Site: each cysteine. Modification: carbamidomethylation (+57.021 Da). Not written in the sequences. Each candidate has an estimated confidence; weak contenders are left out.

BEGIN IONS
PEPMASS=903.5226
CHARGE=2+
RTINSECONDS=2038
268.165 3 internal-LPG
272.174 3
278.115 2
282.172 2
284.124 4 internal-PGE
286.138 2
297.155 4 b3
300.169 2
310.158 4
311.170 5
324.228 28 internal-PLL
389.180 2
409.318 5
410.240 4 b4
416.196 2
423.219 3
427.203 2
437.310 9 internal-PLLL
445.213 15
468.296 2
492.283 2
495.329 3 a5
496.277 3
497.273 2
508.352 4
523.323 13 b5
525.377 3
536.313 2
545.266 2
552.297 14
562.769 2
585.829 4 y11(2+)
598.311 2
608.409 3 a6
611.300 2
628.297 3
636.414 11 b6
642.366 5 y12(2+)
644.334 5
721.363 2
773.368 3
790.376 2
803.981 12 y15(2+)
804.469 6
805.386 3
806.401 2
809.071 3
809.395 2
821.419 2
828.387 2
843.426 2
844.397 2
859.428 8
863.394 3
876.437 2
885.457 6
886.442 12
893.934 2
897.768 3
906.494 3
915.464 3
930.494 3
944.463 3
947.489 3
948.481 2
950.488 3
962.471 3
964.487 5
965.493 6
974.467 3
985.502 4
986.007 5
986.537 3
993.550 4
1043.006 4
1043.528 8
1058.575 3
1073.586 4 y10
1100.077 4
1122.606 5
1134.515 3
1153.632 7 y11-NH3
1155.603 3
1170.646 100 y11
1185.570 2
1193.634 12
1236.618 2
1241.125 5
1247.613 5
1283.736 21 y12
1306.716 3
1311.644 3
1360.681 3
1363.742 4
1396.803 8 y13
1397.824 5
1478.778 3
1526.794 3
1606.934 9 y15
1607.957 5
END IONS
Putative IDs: {"AQPLLLPGEIQSLSIAR": 0.90}
Modifications: none | Calculated monoisotopic mass: 1805.0411 Da | Precursor mass error: -5.8 ppm | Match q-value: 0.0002 | Residues whose order the peaks leave open: A1-Q2, G8-R17
Likely also present: AGSLDGLAESGTVLLFEK [z=2] - y10 1122.606, y11 1193.634, y12 1306.716, y13 1363.742, y14 1478.778

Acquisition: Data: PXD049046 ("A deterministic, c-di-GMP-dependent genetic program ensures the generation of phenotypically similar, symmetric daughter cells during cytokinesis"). Species sampled: Myxococcus xanthus. The sample: material: cells; treatment: biotin 100 µM and cephalexin 35 µg/ml; time: 4 h; medium: 1% CTT liquid medium; extract: streptavidin enrichment of biotinylated proteins, on-bead tryptic digest. The protease used was trypsin. Fragmentation by HCD; spectra measured on Orbitrap Exploris 480.